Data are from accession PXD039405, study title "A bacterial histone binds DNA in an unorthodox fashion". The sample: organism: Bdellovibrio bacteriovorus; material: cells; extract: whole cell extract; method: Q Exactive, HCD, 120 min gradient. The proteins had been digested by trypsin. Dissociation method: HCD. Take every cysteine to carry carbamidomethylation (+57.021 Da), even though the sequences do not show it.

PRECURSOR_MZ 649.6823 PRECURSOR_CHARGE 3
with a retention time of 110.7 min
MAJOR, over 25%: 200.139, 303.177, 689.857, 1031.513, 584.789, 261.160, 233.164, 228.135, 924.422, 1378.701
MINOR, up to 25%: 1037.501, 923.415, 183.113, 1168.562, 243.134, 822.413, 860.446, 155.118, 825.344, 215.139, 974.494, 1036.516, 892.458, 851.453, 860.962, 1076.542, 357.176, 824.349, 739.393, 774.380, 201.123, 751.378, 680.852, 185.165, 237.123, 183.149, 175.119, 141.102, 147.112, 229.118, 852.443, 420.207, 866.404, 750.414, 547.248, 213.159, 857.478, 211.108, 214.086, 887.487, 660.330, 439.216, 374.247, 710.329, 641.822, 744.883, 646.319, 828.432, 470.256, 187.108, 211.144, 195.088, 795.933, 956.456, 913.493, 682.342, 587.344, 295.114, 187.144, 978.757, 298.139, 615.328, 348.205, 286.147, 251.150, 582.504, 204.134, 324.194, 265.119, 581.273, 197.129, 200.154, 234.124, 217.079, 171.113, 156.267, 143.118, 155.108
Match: NIELVPLHGSLNLEDQR, 50%; alternatively NIELVPLHGSLNIEDQR, 50%
I/L variants: identical fragment masses.
Peak labels for the leading candidate:
200.139,a2
303.177,y2
689.857,y12²⁺
1031.513,y9
584.789,y10²⁺
228.135,b2
1378.701,y12
183.113,int. SL-H2O
1168.562,y10
243.134,int. IE
860.446,y15²⁺
215.139,int. IE-CO
974.494,y8
851.453,y15-H2O²⁺
357.176,b3
739.393,y13²⁺
774.380,y6
201.123,int. SL
680.852,y12-H2O²⁺
185.165,int. LV-CO
183.149,int. PL-CO
175.119,y1
547.248,y4
213.159,int. LV
211.108,b2-NH3
660.330,y5
470.256,b4
211.144,int. PL
195.088,int. HG
795.933,y14²⁺
348.205,int. PLH
286.147,y2-NH3
251.150,int. LH
265.119,y4-H2O²⁺
197.129,int. VP
Probable co-eluting peptide: LFIVDSMASEGK, 2+, precursor 648.83. Ions: y1 147.112, y2 204.134, b2 261.160, b3 374.247, y4 420.207, y8 824.349, y9 923.415